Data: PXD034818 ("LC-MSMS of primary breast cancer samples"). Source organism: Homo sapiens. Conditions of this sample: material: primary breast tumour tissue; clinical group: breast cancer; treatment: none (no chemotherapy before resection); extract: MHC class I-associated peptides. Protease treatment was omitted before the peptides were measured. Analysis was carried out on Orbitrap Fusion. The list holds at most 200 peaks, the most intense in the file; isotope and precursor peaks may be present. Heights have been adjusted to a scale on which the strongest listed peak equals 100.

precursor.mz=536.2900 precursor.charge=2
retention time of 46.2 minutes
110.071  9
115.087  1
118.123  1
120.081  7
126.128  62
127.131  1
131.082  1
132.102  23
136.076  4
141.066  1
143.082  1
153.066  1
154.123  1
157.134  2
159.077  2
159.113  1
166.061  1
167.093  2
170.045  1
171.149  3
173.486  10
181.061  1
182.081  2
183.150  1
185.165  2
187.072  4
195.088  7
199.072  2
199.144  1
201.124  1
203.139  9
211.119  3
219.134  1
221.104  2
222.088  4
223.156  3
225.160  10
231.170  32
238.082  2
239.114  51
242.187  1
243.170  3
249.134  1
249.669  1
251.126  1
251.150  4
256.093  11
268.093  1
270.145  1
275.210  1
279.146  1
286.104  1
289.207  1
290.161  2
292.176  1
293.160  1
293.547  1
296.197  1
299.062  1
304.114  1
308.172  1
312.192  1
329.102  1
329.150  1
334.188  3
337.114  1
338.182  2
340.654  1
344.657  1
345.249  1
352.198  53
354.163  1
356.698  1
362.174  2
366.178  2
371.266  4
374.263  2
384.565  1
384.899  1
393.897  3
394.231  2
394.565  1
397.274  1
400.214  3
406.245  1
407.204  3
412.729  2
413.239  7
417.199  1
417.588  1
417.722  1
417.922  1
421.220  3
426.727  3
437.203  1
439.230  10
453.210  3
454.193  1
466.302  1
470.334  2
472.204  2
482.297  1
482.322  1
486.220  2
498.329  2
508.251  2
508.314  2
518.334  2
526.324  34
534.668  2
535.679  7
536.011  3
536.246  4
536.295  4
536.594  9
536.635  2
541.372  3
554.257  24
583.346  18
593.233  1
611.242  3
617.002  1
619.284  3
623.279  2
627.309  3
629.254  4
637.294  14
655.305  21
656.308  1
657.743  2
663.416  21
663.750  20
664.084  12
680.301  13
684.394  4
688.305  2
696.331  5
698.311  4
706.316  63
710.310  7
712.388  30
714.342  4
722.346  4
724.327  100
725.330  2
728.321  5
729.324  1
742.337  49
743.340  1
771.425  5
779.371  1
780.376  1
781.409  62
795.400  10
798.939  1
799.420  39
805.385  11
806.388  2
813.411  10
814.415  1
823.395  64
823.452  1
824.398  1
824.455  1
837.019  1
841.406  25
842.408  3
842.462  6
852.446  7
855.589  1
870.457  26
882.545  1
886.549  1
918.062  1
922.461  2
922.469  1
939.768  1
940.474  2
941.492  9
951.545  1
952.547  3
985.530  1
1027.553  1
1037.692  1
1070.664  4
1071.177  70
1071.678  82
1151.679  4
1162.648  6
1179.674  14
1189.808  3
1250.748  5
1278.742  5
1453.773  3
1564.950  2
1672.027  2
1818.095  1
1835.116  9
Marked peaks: 132.10: y1 +L, 231.17: y2 +V, 239.11: b2 +TH, 352.20: b3 +I, 439.23: b4 +S, 554.26: b5 +D, 655.31: b6 +T, 742.34: b7 +S, 841.41: b8 +V, 940.47: b9 +V, 221.10: b2-H2O, 334.19: b3-H2O, 421.22: b4-H2O, 637.29: b6-H2O, 724.33: b7-H2O, 823.40: b8-H2O, 922.46: b9-H2O, 211.12: a2, 627.31: a6, 714.34: a7, 813.41: a8, 286.10: int. SDT-H2O, 304.11: int. SDT, 338.18: int. HIS, 417.20: int. ISDT, 453.21: int. HISD, 110.07: immonium H, 656.31: b6 13C, 725.33: b7-H2O 13C, 743.34: b7 13C, 814.42: a8 13C, 824.40: b8-H2O 13C, 842.41: b8 13C
Best match: THISDTSVVL
Confidence: 99%
Mods: none; Molecular formula: C46H78N12O17; Calculated mass: 1070.5608 Da; Intensity explained: 36%; Cleavages seen: 8 of 9; Precursor neutral mass: 1070.565 Da; Order taken from the database: T1-H2